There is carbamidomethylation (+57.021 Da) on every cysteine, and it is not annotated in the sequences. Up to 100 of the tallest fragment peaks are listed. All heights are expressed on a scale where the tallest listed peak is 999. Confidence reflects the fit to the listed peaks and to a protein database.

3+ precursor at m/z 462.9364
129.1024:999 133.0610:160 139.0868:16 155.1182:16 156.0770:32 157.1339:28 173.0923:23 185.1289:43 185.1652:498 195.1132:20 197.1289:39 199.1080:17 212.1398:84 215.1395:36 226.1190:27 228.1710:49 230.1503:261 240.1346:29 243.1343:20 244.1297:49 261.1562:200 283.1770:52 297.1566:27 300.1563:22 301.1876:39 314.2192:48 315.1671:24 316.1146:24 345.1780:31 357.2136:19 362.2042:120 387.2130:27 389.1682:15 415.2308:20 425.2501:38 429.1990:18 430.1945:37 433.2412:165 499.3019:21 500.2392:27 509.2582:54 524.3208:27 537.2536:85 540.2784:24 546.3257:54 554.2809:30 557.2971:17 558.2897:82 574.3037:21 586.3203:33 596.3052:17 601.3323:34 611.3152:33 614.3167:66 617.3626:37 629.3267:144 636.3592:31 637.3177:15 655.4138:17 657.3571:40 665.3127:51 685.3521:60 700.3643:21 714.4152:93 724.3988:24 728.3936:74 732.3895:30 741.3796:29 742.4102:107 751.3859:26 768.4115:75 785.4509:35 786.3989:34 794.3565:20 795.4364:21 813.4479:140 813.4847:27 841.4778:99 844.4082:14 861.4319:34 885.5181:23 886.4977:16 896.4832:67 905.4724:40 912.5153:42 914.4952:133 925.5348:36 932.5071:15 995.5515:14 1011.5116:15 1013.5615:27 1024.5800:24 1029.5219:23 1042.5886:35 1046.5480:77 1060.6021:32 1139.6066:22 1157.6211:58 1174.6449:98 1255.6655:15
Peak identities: 133.06 = y1, 261.16 = y2, 362.20 = y3, 433.24 = y4, 546.33 = y5, 617.36 = y6, 732.39 = y7, 861.43 = y8, 1046.55 = y10, 1174.64 = y11, 655.41 = b6, 841.48 = b8, 244.13 = y2-NH3, 345.18 = y3-NH3, 173.09 = y3-NH3^2, 415.23 = y4-H2O, 844.41 = y8-NH3, 1029.52 = y10-NH3, 1157.62 = y11-NH3, 185.17 = a2, 813.48 = a8, 283.18 = internal ATK-H2O, 297.16 = internal GKE-H2O, 300.16 = internal DAL, 301.19 = internal ATK, 314.22 = internal KGK, 315.17 = internal GKE, 316.11 = internal EDA, 357.21 = internal ALAT, 429.20 = internal EDAL, 430.19 = internal GKED
Sequence: IVKGKEDALATKN
Certainty: almost certain
Mods: none | Molecular formula: C60H107N17O20 | Mass error: -0.3 ppm | Explained intensity: 35% | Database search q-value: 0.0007 | Protein: rRNA 2'-O-methyltransferase fibrillarin (fib-1, Q22053) | Position in protein: 129-141 | Organism: Caenorhabditis elegans | Termini: one end was not made by the enzyme

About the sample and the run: The sample was taken from Caenorhabditis elegans. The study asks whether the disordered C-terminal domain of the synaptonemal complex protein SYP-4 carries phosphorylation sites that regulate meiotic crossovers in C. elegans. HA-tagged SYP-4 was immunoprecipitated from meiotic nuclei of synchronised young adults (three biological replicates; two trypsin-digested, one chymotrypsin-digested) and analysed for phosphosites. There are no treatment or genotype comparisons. The sample: strain: syp-4::ha(ie29); gfp::cosa-1(meIs8); genotype: HA-tagged SYP-4, GFP-tagged COSA-1; material: meiotic nuclei from germline; time: young adult (48 hours after L1); medium: peptone-enriched nematode growth medium with E. coli OP50; treatment: bait: anti-HA antibody (SYP-4::HA); extract: anti-HA immunoprecipitation, in-gel digestion. Cleavage enzyme: chymotrypsin.